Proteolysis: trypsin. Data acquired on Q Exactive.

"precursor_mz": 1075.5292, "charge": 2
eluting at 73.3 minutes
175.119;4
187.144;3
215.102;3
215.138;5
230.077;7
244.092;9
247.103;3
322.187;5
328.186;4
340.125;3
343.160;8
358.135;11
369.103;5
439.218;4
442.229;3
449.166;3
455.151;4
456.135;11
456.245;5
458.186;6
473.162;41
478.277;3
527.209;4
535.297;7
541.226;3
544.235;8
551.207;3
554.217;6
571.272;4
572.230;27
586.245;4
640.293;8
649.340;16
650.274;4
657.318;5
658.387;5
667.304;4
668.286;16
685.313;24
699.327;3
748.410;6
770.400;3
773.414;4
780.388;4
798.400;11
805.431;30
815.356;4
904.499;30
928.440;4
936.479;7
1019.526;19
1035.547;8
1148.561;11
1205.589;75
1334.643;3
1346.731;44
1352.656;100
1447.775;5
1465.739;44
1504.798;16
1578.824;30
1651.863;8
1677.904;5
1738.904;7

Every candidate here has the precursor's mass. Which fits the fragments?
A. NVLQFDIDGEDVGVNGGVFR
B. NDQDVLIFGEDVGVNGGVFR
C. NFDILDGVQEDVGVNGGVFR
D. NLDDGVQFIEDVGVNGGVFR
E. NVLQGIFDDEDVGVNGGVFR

Answer: B (NDQDVLIFGEDVGVNGGVFR). Looking at matched b and y ions, we get 11 for A, 21 for B, 10 for C, 12 for D and 10 for E.

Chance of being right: 99%
Peak assignments: 175.119 y1; 322.187 y2; 478.277 y4; 535.297 y5; 649.340 y6; 748.410 y7; 805.431 y8; 904.499 y9; 1019.526 y10; 1148.561 y11; 1205.589 y12; 1352.656 y13; 1465.739 y14; 1578.824 y15; 1677.904 y16; 230.077 b2; 358.135 b3; 473.162 b4; 572.230 b5; 685.313 b6; 798.400 b7; 1334.643 y13-H2O; 340.125 b3-H2O; 455.151 b4-H2O; 456.135 b4-NH3; 554.217 b5-H2O; 667.304 b6-H2O; 668.286 b6-NH3; 780.388 b7-H2O; 928.440 b8-NH3; 544.235 a5; 657.318 a6; 770.400 a7; 215.102 internal DV; 244.092 internal DQ; 328.186 internal DVL; 343.160 internal QDV; 449.166 internal FGED; 456.245 internal QDVL; 458.186 internal DQDV